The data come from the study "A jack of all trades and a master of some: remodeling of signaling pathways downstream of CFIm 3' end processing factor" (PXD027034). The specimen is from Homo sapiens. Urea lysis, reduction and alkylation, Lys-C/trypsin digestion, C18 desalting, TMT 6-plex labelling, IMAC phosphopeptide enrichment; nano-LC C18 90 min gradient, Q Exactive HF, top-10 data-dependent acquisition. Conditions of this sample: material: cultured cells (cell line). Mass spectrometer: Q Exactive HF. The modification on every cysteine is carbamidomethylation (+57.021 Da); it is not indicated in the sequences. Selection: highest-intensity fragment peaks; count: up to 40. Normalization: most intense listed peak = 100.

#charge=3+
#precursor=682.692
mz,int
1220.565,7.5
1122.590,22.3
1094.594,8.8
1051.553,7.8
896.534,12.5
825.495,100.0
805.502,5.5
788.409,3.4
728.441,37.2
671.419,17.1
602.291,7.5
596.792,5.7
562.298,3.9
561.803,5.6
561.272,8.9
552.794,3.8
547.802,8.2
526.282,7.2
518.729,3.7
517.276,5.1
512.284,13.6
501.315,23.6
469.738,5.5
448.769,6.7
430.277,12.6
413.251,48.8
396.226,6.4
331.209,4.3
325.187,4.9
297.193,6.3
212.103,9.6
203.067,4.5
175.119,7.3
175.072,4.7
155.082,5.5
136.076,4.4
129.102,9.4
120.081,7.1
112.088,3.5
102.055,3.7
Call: no peptide assigned